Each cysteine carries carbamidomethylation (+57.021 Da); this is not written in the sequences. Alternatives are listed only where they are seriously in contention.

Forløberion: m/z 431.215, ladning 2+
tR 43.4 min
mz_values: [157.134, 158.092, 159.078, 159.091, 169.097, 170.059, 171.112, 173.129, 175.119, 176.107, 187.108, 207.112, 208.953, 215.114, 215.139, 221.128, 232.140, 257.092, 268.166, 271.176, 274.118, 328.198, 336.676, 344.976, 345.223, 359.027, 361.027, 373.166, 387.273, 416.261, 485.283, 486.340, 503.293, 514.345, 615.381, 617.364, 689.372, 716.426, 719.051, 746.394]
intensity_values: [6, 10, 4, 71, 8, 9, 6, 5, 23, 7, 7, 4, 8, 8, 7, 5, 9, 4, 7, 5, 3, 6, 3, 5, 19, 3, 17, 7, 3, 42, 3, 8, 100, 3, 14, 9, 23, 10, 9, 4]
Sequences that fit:
1. GDWSALGR [99%]
Chemical formula: C37H56N12O12; Calculated mass: 860.4141 Da; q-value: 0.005; Residues whose order the peaks leave open: G1-D2
Fragment matches: 158.092 y1-NH3, 159.091 imm. W, 171.112 int. LG, 175.119 y1, 215.114 y2-NH3, 232.140 y2, 274.118 int. WS, 328.198 y3-NH3, 336.676 y6-NH3²⁺, 345.223 y3, 416.261 y4, 485.283 y5-H2O, 503.293 y5, 689.372 y6

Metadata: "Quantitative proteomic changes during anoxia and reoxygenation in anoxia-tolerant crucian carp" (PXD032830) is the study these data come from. Sample conditions: organism: Carassius carassius. The enzyme used for digestion was trypsin. Tandem mass spectra were obtained on Q Exactive.